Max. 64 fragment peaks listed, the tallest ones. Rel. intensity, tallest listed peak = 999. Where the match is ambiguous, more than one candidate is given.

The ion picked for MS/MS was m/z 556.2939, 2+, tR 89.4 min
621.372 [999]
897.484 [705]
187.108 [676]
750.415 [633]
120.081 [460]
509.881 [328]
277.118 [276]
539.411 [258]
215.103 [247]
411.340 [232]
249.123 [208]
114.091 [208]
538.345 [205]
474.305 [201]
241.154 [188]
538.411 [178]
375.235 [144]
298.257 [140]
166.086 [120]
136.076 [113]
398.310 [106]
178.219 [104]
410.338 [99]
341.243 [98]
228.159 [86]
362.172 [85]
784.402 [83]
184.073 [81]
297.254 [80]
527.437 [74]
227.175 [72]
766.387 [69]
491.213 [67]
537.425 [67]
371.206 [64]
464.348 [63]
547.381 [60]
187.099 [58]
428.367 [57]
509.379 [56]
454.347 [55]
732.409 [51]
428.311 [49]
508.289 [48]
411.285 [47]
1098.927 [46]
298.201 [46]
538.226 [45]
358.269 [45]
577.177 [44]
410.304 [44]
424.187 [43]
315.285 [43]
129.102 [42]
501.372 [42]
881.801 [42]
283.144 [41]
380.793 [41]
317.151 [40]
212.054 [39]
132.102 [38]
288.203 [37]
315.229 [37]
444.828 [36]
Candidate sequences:
  DVFEFVSRI (prob. 99%)
Elemental formula: C52H78N12O15; Monoisotopic mass: 1110.5710 Da; Explained intensity: 56%; Backbone bonds with an ion: 7 of 8; From protein: Receptor-type tyrosine-protein phosphatase epsilon (PTPRE, P23469); Protein positions: 362-370; Taxon: Homo sapiens; Measured neutral mass: 1110.573 Da; Stretches of unproven order: D1-V2
Ions assigned:
- 114.091: y1-H2O
- 120.081: imm. F
- 132.102: y1
- 187.108: a2
- 215.103: b2
- 249.123: FE-CO internal
- 277.118: FE internal
- 288.203: y2
- 362.172: b3
- 375.235: y3
- 424.187: FEF internal
- 474.305: y4
- 491.213: b4
- 621.372: y5
- 732.409: y6-H2O
- 750.415: y6
- 897.484: y7

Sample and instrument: The sample was taken from Homo sapiens. Experimental condition: extract: HLA-I bound peptides (immunoprecipitation). The peptides were measured without protease digestion. These are HCD spectra acquired on Orbitrap Fusion Lumos.